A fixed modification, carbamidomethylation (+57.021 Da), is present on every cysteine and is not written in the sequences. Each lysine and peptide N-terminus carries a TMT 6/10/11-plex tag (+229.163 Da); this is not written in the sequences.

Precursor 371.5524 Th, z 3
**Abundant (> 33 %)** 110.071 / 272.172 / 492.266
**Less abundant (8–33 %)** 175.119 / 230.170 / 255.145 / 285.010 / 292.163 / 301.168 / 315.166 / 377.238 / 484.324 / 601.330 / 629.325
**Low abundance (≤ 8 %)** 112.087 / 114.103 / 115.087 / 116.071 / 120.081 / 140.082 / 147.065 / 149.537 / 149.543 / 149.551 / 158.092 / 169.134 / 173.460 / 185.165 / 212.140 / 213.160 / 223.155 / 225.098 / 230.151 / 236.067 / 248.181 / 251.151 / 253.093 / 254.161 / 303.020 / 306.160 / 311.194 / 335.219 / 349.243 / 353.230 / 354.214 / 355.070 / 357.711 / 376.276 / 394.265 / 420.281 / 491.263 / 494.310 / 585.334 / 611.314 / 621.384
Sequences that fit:
* FN(deam)HLVPR	0.95
Monoisotopic mass: 1111.6341 Da
Intensity explained: 81%
Backbone bonds with an ion: 5 of 6
Taxon: Homo sapiens
Order not fixed by the main ion series: L4-V5
Explained peaks:
175.119: y1
272.172: y2
484.324: y4
621.384: y5
311.194: y5 2+
377.238: b1
492.266: b2
629.325: b3
315.166: b3 2+
158.092: y1-NH3
254.161: y2-H2O
255.145: y2-NH3
353.230: y3-H2O
354.214: y3-NH3
611.314: b3-H2O
306.160: b3-H2O 2+
349.243: a1
601.330: a3
185.165: int LV-CO
213.160: int LV
223.155: int HL-CO
225.098: int N(deam)H-CO
251.151: int HL
253.093: int N(deam)H
110.071: H immonium
112.087: R-NH3 immonium
120.081: F immonium
230.170: whole tag

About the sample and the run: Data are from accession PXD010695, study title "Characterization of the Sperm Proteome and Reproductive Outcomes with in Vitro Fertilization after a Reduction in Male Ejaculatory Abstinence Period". Origin (species): Homo sapiens. Sample conditions: material: sperm from semen; clinical group: normal. Cleaved with trypsin. Mass spectrometer Orbitrap Fusion, fragmentation HCD.